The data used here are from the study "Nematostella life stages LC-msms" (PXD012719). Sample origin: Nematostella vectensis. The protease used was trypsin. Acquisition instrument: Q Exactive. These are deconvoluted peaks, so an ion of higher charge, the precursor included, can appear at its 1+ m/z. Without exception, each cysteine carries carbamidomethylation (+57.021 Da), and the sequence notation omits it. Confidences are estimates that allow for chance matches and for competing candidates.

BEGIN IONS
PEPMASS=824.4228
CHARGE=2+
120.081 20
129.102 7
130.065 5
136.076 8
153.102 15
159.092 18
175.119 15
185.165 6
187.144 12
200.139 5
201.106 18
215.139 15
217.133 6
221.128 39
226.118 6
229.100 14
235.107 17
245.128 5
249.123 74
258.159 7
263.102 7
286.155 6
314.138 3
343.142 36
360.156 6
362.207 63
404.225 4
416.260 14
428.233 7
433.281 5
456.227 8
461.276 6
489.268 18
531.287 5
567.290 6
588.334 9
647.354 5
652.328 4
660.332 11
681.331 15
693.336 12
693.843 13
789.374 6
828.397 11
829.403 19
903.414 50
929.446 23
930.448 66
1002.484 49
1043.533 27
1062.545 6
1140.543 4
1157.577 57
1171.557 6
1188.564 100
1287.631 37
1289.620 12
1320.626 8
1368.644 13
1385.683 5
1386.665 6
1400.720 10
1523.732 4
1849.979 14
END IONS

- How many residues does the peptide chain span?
  Peptide length = 15 residues.

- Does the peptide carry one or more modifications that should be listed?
  No.

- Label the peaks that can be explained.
  y5: 489.268
y6: 652.328
y8: 930.448
y9: 1043.533
y11: 1157.577
y12: 1320.626
b2: 215.139
y1-H2O: 129.102
y11-NH3: 1140.543
a2: 187.144
Imm-F: 120.081
Imm-Y: 136.076

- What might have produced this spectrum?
  TLIYGGIFMYPGSTK [99%]